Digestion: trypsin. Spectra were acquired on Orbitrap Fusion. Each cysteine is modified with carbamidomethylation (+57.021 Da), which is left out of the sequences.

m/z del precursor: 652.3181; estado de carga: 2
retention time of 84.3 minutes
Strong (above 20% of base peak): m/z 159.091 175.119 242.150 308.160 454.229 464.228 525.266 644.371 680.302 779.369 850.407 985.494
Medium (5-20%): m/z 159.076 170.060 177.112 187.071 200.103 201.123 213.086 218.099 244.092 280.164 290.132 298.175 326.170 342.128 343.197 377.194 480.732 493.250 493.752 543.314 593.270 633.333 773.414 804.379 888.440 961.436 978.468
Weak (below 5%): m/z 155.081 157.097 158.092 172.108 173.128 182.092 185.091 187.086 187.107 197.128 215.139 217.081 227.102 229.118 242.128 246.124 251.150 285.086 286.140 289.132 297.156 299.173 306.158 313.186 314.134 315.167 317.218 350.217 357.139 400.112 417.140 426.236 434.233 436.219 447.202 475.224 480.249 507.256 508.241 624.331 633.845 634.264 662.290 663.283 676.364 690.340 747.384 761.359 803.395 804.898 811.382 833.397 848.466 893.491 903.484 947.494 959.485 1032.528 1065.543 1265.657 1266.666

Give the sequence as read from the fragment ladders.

The precursor has m/z 652.3181 and charge 2+, which gives a neutral mass of 1302.622 Da.

The y ions, taken from the C-terminus, build up from water plus a proton (19.018):
y1 175.119: +156.101 = R
y2 306.158: +131.039 = M
y3 377.194: +71.036 = A
y4 464.228: +87.034 = S
y5 593.270: +129.042 = E
y6 680.302: +87.032 = S
y7 779.369: +99.067 = V
y8 850.407: +71.038 = A
y9 978.468: +128.061 = Q
Remainder from the last y ion to MH+: 325.16 = an unassigned stretch

b series | from N-terminus | start H+ (1.007):
b2 213.086: +212.079 = a gap that could be D + P
b3 326.170: +113.084 = L/I
b4 454.229: +128.059 = Q
b5 525.266: +71.037 = A
b6 624.331: +99.065 = V

From these steps alone: [212.079]LQAVSESAMR. L is written for L/I.

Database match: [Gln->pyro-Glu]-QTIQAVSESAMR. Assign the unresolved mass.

Gap 212.079 -> [Gln->pyro-Glu]-QT (212.080)
Peptide mass: 1302.624 Da (calculated).

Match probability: 99%
Annotated peaks: y6 (680.302); y7 (779.369); y8 (850.407); b4 (454.229); b5 (525.266); b3-18 (308.160); IQ internal (242.150); y4 (464.228); y1 (175.119); b3 (326.170); TIQ internal (343.197); y5 (593.270); y9 (978.468); y9-18^2+ (480.732); y9-17 (961.436); b2 (213.086); a3 (298.175); QA internal (200.103); y3 (377.194); SA internal (159.076); y2-17 (289.132); y2 (306.158); a2 (185.091); y1-17 (158.092); QAV internal (299.173); a4 (426.236); TI internal (215.139); b5-18 (507.256); IQA internal (313.186); SE internal (217.081); b5-17 (508.241); y6-18 (662.290); b4-18 (436.219); QA-28 internal (172.108); VS internal (187.107); y4-17 (447.202); y7-18 (761.359); b6 (624.331); TI-18 internal (197.128)